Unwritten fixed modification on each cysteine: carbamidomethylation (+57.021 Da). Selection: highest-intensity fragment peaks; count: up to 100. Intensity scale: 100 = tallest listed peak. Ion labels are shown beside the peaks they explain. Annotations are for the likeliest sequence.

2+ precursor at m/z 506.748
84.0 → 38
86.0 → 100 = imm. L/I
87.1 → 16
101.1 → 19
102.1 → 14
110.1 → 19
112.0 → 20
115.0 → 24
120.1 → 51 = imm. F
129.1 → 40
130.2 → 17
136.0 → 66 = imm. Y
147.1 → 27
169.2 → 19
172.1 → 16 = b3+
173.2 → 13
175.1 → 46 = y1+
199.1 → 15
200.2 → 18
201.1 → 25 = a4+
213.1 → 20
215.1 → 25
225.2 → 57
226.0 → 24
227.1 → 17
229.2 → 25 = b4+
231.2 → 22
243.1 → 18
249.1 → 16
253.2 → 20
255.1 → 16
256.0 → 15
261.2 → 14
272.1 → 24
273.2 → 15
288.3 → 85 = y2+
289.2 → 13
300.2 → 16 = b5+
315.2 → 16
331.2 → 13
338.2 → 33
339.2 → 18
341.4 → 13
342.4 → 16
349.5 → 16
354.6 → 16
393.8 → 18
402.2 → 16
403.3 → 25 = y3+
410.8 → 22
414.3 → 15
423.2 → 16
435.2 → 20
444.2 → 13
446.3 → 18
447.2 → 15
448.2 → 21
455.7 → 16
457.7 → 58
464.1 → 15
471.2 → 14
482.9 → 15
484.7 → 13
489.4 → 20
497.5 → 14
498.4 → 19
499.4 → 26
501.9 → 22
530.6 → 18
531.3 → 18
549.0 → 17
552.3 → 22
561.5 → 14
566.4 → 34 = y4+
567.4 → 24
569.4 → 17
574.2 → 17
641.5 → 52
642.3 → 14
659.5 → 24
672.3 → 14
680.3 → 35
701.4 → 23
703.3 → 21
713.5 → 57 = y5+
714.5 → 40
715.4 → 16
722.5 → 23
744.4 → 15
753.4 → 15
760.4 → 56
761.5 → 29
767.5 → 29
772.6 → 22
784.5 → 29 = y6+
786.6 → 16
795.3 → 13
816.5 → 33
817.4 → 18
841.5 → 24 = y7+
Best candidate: GGGGAFYDLR [0.99]
Mods: none; Chemical formula: C45H65N13O14; Calculated monoisotopic mass: 1011.4774 Da; Explained intensity: 25%; Protein: DEAD/DEAH box helicase domain-containing protein (TGME49_284050, S8F542); Residues: 2491-2500; Taxon: Toxoplasma gondii; Observed mass: 1011.481 Da; Order not shown by the fragments: none

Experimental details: Derived from Toxoplasma gondii. Proteins were cut into peptides with trypsin. The experiment used Orbitrap Eclipse as its mass spectrometer. MS2 resolution: low (0.5 m/z tolerance).